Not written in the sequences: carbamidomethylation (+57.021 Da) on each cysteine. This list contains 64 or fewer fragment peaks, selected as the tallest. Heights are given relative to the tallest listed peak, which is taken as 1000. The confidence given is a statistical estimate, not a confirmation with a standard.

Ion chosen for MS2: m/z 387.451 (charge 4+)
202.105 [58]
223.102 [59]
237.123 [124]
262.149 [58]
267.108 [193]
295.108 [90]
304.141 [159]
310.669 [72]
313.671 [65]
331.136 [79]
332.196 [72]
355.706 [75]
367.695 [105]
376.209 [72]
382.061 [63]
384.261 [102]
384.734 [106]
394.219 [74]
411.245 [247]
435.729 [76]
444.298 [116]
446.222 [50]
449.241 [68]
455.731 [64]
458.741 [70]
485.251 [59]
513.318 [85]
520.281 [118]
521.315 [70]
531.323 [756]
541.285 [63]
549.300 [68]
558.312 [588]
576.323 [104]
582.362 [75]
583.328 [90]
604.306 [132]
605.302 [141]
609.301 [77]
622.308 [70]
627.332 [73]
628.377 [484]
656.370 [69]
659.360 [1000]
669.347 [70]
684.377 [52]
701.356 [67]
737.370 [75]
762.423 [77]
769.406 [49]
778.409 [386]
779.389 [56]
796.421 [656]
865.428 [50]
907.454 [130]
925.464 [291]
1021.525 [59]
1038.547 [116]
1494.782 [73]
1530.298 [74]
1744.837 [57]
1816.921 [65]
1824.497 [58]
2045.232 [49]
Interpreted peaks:
411.245 y3
558.312 y4
659.360 y5
796.421 y6
925.464 y7
1038.547 y8
576.323 y9^2
295.108 b2
394.219 y3-NH3
541.285 y4-NH3
778.409 y6-H2O
779.389 y6-NH3
907.454 y7-H2O
1021.525 y8-NH3
267.108 int EH
485.251 int TFHV
Proposed sequence: MYTILEHTFHVR (0.99)
Mods: none
Elemental formula: C71H107N19O18S
Monoisotopic mass: 1545.7762 Da
Backbone bonds with an ion: 8 of 11
Measured neutral mass: 1545.775 Da
Specificity: one end was not made by the enzyme
Order not shown by the fragments: M1-Y2, H10-R12

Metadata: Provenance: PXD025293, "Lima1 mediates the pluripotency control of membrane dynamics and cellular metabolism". Origin (species): Mus musculus. Recorded for this sample: treatment: proximity-dependent biotinylation of Lima1 interactors; extract: anti-biotin antibody enrichment of biotinylated peptides. Peptides were produced with trypsin as the protease. Which instrument? timsTOF Pro. Fragment m/z values are singly charged equivalents where a charge could be assigned, and as recorded otherwise.